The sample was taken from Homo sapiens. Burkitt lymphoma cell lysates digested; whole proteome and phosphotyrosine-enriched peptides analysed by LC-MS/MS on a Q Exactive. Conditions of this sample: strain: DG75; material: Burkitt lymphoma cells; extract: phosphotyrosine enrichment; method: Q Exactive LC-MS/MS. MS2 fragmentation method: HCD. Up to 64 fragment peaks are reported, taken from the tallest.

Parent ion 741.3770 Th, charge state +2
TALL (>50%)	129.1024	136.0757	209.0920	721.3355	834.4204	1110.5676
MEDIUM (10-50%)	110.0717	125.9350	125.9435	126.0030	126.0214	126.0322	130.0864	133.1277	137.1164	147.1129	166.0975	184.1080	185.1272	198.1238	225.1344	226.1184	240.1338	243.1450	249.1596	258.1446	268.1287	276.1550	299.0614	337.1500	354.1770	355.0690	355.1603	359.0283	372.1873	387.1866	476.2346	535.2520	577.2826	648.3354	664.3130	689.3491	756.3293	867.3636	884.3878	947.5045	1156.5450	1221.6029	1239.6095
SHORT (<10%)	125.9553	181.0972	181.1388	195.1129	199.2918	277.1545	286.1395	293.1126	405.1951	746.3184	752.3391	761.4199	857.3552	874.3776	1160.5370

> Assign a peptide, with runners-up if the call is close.
NKEYLLGSTAEEK
Probability correct: 0.99
Runners-up: none in contention

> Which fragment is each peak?
129.1024: y1-H2O | 721.3355: y7 | 136.0757: imm. Y | 834.4204: y8 | 1110.5676: y10 | 226.1184: b2-NH3 | 372.1873: b3 | 243.1450: b2 | 1239.6095: y11 | 249.1596: int. YL-CO | 947.5045: y9 | 258.1446: y2-H2O | 276.1550: y2 | 354.1770: b3-H2O | 476.2346: y4 | 355.1603: b3-NH3 | 387.1866: y3-H2O | 664.3130: y6 | 577.2826: y5 | 147.1129: y1 | 648.3354: b5 | 225.1344: b2-H2O | 1221.6029: y11-H2O | 535.2520: b4 | 130.0864: y1-NH3 | 405.1951: y3 | 277.1545: int. YL | 293.1126: int. EY | 761.4199: b6

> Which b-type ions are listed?
b2, b3, b4, b5 and b6.

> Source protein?
Eukaryotic translation elongation factor 1 epsilon-1 (EEF1E1, O43324), residues 56 to 68.

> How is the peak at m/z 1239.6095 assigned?
The signal at m/z 1239.6095 corresponds to y11, namely the last 11 residues (EYLLGSTAEEK), charge 1+.

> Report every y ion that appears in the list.
y1, y2, y3, y4, y5, y6, y7, y8, y9, y10 and y11.